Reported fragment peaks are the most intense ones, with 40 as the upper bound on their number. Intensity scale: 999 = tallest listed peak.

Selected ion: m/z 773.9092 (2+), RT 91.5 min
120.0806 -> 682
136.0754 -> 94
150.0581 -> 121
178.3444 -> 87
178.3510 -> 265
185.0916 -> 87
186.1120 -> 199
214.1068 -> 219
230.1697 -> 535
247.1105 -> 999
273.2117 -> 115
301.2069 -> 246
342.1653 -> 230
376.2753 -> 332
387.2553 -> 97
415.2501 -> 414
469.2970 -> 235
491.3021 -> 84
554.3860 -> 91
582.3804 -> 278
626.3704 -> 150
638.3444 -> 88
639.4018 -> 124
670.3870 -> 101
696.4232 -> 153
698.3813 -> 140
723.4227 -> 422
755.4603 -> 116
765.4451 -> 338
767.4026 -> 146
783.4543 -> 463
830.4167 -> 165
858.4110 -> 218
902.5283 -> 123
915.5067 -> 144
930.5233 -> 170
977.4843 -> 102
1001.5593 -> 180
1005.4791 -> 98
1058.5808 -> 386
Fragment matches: 150.0581 (y1 +M), 247.1105 (y2 +P), 301.2069 (b1 +(+229.16)-A), 469.2970 (b3 +PA), 582.3804 (b4 +L), 639.4018 (b5 +G), 696.4232 (b6 +G), 783.4543 (b7 +S), 930.5233 (b8 +F), 1001.5593 (b9 +A), 1058.5808 (b10 +G), 765.4451 (b7-H2O), 273.2117 (a1), 554.3860 (a4), 755.4603 (a7), 902.5283 (a8), 120.0806 (Imm-F), 230.1697 (tag ion)
ID: (+229.16)-APALGGSFAGLEPM - confident, 99%
Modified residues: a TMT 6/10/11-plex tag on the N-terminus
Error: -1.7 ppm
Intensity explained: 58%
Bonds covered: 11 of 13
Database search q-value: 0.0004
Measured neutral mass: 1545.804 Da

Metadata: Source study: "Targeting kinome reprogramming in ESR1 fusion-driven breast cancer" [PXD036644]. Species in the dataset: Homo sapiens and Mus musculus. Sample details: material: patient-derived xenograft tumor; clinical group: ER-positive breast cancer; fraction: 05. Proteins were cut into peptides with trypsin. The instrument was LTQ Orbitrap, and the fragmentation method was HCD.